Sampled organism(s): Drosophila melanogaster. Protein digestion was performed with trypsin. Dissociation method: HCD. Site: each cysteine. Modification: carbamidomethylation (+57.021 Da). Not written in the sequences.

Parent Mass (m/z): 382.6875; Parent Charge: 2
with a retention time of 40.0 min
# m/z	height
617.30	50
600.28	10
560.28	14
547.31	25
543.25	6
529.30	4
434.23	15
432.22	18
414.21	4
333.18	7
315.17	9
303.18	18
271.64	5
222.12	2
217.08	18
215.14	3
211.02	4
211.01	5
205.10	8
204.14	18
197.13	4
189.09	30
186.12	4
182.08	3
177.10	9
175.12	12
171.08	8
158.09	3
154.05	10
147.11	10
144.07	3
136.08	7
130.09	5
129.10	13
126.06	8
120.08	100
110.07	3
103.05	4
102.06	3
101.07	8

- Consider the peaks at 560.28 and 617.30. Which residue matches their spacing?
  Gap 57.02: glycine (G), residue mass 57.02.

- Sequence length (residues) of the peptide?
  Peptide length = 7 residues.

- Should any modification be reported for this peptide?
  No, none to report.

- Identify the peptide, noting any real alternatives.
  FGQEGAR (90%)

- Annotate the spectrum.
  immonium Q (101.07), immonium E (102.06), immonium F (120.08), y1-NH3 (158.09), y1 (175.12), a2 (177.10), b2 (205.10), y5-H2O(2+) (271.64), y3 (303.18), y4-H2O (414.21), y4 (432.22), y5-NH3 (543.25), y5 (560.28), y6-NH3 (600.28), y6 (617.30)

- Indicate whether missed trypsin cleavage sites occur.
  Missed sites: 0.

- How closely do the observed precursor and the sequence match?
  Compared with the calculated m/z (382.6879), the error amounts to -1.1 ppm.